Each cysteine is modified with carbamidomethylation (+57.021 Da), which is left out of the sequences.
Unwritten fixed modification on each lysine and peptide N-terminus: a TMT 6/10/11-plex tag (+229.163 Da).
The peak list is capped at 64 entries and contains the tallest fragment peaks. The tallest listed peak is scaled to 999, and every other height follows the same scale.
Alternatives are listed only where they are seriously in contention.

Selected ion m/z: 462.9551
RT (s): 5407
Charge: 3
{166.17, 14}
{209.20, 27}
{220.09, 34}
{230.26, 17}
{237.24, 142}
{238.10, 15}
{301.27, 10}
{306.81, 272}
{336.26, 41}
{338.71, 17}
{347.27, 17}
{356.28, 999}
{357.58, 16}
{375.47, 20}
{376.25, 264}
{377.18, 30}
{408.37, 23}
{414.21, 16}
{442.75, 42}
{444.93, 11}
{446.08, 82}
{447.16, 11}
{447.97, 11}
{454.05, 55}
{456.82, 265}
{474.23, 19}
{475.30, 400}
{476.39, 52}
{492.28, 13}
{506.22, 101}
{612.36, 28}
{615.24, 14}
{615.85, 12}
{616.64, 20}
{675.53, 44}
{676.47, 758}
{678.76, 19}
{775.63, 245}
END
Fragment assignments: y1 = 376.25 | y2 = 475.30 | y3 = 612.36 | y3++ = 306.81 | y4++ = 356.28 | b4 = 676.47 | b5 = 775.63 | b6++ = 456.82 | b7++ = 506.22 | y1 isotope = 377.18 | y2 isotope = 476.39
Top candidate: ALFDVHVK
Match confidence: near certain, 99%
Other candidates: n/a
PTMs: only the fixed ones | Precursor error: -0.1 ppm | Matched intensity: 82% | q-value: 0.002 | Source protein: Alpha-1,4 glucan phosphorylase (PAPYR_3115, A0ABQ8UUU0) | Protein positions: 616-623

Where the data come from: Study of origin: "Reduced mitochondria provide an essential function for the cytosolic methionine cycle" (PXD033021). The sample was prepared from Paratrimastix pyriformis. Experimental condition: material: cells; tmt channels: differential centrifugation subcellular fractions (LOPIT). The protein sample was treated with trypsin for digestion. For these measurements the instrument was Orbitrap Fusion and fragmentation was done by CID. MS2 resolution: low (0.5 m/z tolerance).